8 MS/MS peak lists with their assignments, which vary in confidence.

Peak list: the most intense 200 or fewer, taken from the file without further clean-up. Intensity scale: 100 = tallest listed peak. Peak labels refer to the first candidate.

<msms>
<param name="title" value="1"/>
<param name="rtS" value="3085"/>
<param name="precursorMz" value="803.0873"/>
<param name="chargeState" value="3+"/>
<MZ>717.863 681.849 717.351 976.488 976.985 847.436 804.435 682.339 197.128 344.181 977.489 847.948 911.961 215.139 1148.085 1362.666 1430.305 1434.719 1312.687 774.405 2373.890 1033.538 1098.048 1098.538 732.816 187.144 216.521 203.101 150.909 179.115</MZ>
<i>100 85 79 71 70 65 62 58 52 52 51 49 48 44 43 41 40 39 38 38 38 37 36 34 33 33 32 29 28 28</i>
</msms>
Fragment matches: nothing assigned
Shortlist: unknown

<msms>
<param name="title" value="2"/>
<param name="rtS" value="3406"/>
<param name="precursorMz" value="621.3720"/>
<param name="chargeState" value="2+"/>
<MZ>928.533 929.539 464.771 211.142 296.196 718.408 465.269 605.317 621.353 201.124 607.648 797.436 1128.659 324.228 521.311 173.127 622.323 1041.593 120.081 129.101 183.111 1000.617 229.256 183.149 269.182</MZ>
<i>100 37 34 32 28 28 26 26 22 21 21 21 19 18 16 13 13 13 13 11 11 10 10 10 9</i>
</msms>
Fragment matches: 173.127 is a2, 183.111 is b2-H2O, 183.149 is internal LP-CO, 201.124 is b2, 211.142 is internal LP, 296.196 is b3-H2O, 324.228 is internal LPL, 464.771 is y8++, 465.269 is y8++ isotope, 521.311 is y9++, 605.317 is y5, 718.408 is y6, 928.533 is y8, 929.539 is y8 isotope, 1128.659 is y10
Shortlist:
1) ISLPLLSEEKL, probability 0.95
Modifications: none
Formula: C57H100N12O18
Intensity explained: 74%

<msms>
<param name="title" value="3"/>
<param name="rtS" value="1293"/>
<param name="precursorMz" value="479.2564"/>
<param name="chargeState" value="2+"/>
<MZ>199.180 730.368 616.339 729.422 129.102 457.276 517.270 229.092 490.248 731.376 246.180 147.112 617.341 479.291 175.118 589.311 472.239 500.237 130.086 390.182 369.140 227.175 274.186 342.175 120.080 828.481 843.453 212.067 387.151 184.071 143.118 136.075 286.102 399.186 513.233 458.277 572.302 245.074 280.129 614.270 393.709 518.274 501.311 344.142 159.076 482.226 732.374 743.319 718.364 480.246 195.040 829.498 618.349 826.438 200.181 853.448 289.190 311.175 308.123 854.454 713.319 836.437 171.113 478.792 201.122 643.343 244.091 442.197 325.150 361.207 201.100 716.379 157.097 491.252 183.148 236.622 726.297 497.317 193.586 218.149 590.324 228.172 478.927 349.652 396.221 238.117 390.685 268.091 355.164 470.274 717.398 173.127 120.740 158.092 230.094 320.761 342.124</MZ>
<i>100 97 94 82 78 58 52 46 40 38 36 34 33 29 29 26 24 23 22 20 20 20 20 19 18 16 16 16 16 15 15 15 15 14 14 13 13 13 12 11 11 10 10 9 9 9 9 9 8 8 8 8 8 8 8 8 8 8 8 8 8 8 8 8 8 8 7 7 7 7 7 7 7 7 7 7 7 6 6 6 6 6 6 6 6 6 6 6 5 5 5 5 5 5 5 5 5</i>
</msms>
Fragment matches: 158.092 is y1-NH3, 175.118 is y1, 201.100 is a2, 212.067 is b2-NH3, 229.092 is b2, 230.094 is b2 isotope, 274.186 is y2, 325.150 is b3-NH3, 342.175 is b3, 517.270 is y4, 518.274 is y4 isotope, 616.339 is y5, 617.341 is y5 isotope, 618.349 is y5 2nd isotope, 729.422 is y6, 826.438 is y7-NH3
Shortlist:
1) NNLVNEVR, probability 0.90
Modifications: none
Formula: C39H68N14O14
Intensity explained: 26%

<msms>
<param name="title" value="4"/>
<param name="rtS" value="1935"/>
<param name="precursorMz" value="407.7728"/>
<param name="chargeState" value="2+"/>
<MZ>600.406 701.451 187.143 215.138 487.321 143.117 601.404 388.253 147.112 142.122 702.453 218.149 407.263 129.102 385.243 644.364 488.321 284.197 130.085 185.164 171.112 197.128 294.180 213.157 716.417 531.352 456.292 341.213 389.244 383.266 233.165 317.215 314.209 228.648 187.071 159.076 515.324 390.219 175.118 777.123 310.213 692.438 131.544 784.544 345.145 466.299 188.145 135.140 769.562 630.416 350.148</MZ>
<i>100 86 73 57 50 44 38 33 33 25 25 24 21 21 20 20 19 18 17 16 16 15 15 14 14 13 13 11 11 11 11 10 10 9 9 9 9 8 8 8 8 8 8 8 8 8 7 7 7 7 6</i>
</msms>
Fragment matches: 129.102 is y1-H2O, 130.085 is y1-NH3, 143.117 is internal VA-CO, 147.112 is y1, 171.112 is internal VA, 185.164 is internal IV-CO, 187.143 is a2, 188.145 is a2 isotope, 197.128 is b2-H2O, 213.157 is internal IV, 215.138 is b2, 218.149 is y2, 284.197 is internal IVA, 310.213 is b3-H2O, 317.215 is y3, 383.266 is internal IVAV, 385.243 is internal TIVA, 388.253 is y4, 487.321 is y5, 488.321 is y5 isotope, 600.406 is y6, 601.404 is y6 isotope, 701.451 is y7, 702.453 is y7 isotope
Shortlist:
1) ITIVAVAK, probability 0.99
Modifications: none
Formula: C38H71N9O10
Intensity explained: 72%

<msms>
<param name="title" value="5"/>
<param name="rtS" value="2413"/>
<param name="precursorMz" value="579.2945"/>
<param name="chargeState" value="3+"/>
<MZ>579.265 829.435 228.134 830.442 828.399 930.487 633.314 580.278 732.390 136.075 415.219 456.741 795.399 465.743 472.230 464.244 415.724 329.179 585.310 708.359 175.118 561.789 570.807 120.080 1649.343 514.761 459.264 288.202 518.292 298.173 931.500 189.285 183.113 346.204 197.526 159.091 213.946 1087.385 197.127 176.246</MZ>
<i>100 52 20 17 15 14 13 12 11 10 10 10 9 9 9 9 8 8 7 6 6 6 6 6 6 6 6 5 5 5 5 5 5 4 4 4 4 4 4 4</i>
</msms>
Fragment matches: 136.075 is Imm-Y, 159.091 is Imm-W, 329.179 is y3-NH3, 346.204 is y3, 472.230 is b3, 514.761 is b8++, 585.310 is b4, 795.399 is y7, 828.399 is b6
Shortlist:
1) RWELQDLSYQAAQK, probability 0.90
Modifications: none
Formula: C77H118N22O24
Intensity explained: 16%

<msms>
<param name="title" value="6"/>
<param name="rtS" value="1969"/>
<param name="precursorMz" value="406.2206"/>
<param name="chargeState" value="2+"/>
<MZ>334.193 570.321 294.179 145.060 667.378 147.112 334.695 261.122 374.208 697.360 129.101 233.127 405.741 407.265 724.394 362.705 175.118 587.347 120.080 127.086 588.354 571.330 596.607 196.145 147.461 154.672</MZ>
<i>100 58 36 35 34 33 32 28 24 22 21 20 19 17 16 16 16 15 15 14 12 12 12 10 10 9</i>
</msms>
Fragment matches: 120.080 is Imm-F, 129.101 is y1-H2O, 145.060 is b2, 147.112 is y1, 233.127 is internal PY-CO, 261.122 is internal PY, 294.179 is y2, 334.193 is y5++, 334.695 is y5++ isotope, 362.705 is y6++, 374.208 is internal PYL, 570.321 is y4, 667.378 is y5, 724.394 is y6
Shortlist:
1) SGPYLFK, probability 0.85
Modifications: none
Formula: C40H58N8O10
Intensity explained: 74%

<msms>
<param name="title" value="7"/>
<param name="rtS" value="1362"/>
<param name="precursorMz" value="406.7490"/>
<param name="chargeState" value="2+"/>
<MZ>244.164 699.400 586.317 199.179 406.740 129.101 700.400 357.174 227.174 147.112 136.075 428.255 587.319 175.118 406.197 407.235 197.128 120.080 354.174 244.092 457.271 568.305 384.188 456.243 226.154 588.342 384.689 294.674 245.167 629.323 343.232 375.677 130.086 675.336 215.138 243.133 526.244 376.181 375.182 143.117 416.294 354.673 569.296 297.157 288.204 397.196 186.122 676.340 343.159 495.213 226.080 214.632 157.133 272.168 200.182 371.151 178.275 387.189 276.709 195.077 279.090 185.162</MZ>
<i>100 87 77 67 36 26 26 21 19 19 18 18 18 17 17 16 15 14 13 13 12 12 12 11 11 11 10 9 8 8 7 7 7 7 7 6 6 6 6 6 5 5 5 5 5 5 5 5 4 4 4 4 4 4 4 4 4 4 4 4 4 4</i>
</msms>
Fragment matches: 129.101 is y1-H2O, 130.086 is y1-NH3, 147.112 is y1, 197.128 is internal VP, 199.179 is a2, 200.182 is a2 isotope, 215.138 is internal LE-CO, 226.080 is internal EN-H2O, 226.154 is y2-H2O, 227.174 is b2, 243.133 is internal LE, 244.092 is internal EN, 244.164 is y2, 245.167 is y2 isotope, 343.159 is internal ENV, 343.232 is y3, 357.174 is internal LEN, 456.243 is internal LENV, 457.271 is y4, 568.305 is y5-H2O, 586.317 is y5, 587.319 is y5 isotope, 699.400 is y6, 700.400 is y6 isotope
Shortlist:
1) ILENVPK, probability 0.98
Modifications: none
Formula: C37H65N9O11
Intensity explained: 65%

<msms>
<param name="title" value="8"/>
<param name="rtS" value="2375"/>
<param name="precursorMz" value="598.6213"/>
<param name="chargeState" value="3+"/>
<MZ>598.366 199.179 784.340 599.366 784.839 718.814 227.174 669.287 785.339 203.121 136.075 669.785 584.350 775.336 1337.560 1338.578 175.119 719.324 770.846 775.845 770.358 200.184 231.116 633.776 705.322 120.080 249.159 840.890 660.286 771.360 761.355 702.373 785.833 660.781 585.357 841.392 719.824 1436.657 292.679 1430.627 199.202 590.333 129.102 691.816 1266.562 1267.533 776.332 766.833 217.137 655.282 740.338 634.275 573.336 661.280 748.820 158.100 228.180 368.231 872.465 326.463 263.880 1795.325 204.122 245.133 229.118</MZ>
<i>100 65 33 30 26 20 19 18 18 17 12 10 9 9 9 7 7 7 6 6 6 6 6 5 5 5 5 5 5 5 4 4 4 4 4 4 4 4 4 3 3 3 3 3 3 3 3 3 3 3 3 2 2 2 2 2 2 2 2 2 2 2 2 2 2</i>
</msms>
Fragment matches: nothing assigned
Shortlist: unassigned

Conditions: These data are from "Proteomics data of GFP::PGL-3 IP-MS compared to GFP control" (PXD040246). Sample organism: Caenorhabditis elegans. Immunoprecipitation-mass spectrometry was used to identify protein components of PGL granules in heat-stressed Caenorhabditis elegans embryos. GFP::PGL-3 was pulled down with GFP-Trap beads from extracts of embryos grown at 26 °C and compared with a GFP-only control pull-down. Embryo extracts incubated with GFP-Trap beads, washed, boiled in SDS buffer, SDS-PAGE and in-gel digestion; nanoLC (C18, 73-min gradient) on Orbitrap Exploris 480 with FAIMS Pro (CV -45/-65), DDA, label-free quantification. Sample conditions: material: embryos; treatment: heat stress (26 °C); extract: GFP-Trap immunoprecipitation. Protease used: trypsin. Precursors were fragmented using HCD; instrument: Orbitrap Exploris 480.